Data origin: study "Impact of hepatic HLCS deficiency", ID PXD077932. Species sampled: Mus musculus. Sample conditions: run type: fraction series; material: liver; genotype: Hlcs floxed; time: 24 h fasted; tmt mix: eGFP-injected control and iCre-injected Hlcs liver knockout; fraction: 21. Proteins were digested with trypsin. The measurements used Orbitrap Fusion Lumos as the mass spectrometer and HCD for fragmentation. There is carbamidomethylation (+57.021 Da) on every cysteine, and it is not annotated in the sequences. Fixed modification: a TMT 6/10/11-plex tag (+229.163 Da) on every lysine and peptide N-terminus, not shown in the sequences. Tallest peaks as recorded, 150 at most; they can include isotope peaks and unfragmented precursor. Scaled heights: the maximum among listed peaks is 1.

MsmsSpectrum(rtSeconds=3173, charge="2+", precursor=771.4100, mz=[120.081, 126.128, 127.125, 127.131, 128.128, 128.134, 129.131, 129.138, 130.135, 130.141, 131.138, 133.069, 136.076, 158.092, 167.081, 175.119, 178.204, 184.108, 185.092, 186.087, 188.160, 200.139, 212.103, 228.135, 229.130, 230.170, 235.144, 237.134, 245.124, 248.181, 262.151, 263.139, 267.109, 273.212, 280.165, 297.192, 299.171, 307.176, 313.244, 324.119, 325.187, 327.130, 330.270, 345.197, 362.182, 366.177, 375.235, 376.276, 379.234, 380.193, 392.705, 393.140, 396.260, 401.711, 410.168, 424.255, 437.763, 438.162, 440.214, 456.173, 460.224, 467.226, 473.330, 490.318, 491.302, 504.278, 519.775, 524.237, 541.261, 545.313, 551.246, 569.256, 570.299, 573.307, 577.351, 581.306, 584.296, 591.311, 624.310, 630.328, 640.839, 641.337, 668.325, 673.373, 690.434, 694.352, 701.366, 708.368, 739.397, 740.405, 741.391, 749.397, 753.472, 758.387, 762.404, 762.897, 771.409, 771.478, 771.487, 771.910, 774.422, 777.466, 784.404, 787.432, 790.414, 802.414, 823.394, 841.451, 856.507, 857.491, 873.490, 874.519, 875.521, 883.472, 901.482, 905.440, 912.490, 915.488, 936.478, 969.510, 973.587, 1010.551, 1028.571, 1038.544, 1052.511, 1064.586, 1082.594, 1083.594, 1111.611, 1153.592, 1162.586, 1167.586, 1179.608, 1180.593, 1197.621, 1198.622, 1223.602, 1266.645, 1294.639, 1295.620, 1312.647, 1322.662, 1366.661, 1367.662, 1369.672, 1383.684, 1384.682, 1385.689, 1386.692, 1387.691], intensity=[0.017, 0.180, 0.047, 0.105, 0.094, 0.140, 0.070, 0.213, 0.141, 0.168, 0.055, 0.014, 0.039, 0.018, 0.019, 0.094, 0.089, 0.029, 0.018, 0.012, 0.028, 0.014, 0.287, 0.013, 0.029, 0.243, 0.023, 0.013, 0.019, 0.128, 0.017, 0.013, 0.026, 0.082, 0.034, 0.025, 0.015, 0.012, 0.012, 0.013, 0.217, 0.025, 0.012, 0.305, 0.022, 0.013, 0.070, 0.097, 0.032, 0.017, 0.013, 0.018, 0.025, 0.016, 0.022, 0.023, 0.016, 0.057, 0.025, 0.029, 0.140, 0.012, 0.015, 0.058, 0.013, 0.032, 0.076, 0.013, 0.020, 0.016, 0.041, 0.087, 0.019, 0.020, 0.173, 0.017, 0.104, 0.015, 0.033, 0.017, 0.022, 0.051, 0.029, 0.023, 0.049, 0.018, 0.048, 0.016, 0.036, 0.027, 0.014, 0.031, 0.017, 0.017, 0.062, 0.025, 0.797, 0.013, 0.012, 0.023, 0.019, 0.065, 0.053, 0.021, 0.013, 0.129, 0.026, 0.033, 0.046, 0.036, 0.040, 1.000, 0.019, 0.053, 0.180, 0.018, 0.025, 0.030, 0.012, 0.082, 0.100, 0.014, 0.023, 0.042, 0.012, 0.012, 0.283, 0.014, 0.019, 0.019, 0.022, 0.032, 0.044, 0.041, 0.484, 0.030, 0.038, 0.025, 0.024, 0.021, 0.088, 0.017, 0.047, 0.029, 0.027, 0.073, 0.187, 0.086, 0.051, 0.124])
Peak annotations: 126.128 -> tag reporter | 127.125 -> tag reporter | 127.131 -> tag reporter | 128.128 -> tag reporter | 128.134 -> tag reporter | 129.131 -> tag reporter | 129.138 -> tag reporter | 130.135 -> tag reporter | 130.141 -> tag reporter | 131.138 -> tag reporter | 158.092 -> y1-NH3 | 175.119 -> y1 | 230.170 -> whole tag | 245.124 -> y2-NH3 | 262.151 -> y2 | 345.197 -> b1 | 362.182 -> int HEL-H2O | 366.177 -> int VHE | 375.235 -> y3 | 380.193 -> int HEL | 460.224 -> b2 | 467.226 -> int TVHE | 504.278 -> y4 | 519.775 -> b8(2+) | 545.313 -> a3 | 573.307 -> b3 | 584.296 -> b9(2+) | 624.310 -> y5-NH3 | 630.328 -> b4 | 640.839 -> b10(2+) | 641.337 -> y5 | 673.373 -> a5 | 701.366 -> b5 | 762.404 -> parent-H2O(2+) | 771.409 -> parent(2+) | 771.910 -> parent(2+)+i | 774.422 -> a6 | 784.404 -> b6-H2O | 802.414 -> b6 | 841.451 -> y7 | 873.490 -> a7 | 883.472 -> b7-H2O | 901.482 -> b7 | 912.490 -> y8 | 969.510 -> y9 | 1010.551 -> a8 | 1038.544 -> b8 | 1064.586 -> y10-H2O | 1082.594 -> y10 | 1083.594 -> y10+i | 1167.586 -> b9 | 1179.608 -> y11-H2O | 1180.593 -> y11-NH3 | 1197.621 -> y11 | 1198.622 -> y11+i
Likeliest peptide: N(deam)DIGATVHELSR [0.99]
Molecular formula: C62[13C]4H109N18[15N]O23 | Explained intensity: 52% | Bond coverage: 11 of 11 | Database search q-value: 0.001 | Protein: Phenylalanine-4-hydroxylase (Pah, P16331) | Residues the ladder does not order: none